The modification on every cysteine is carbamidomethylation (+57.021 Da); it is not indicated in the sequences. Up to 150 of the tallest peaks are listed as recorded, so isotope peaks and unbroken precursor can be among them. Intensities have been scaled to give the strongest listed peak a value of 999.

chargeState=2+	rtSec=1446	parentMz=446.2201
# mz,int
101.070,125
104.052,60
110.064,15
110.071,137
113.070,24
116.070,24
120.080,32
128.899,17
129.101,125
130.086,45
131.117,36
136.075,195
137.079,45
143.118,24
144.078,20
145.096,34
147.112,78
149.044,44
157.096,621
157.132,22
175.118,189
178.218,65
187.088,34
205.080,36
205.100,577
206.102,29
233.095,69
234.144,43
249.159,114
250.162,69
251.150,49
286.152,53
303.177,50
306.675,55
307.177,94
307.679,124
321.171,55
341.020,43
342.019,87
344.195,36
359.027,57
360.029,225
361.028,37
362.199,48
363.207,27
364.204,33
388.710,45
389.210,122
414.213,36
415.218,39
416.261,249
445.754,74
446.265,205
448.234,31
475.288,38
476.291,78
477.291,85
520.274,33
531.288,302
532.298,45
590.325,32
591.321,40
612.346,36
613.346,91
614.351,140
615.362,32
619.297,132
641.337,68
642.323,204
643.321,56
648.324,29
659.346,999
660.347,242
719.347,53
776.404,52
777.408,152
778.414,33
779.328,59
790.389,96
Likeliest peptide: TMQDLQR [99%]
Mods: none
Elemental formula: C35H62N12O13S
Monoisotopic mass: 890.4280 Da
Intensity explained: 43%
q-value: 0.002
From protein: Retinol-binding protein 3 (RBP3, P10745)
Taxon: Homo sapiens
Specificity: one end was not made by the enzyme
Annotated peaks: 659.346 y5, 205.100 a2, 531.288 y4, 416.261 y3, 660.347 y5+i, 642.323 y5-NH3, 175.118 y1, 101.070 immonium Q, 790.389 y6, 233.095 b2, 641.337 y5-H2O, 104.052 immonium M, 643.321 y5-NH3+i, 321.171 y5-H2O^2, 286.152 y2-NH3, 303.177 y2, 206.102 a2+i

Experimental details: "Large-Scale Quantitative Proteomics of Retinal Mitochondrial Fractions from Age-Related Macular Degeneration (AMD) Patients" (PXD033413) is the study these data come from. Taxon: Homo sapiens. Sample details: material: retinal pigment epithelium, organelle-enriched fraction; clinical group: no AMD (Minnesota Grading System stage 1). The protease here was trypsin. Tandem mass spectra were obtained on Orbitrap Fusion Lumos.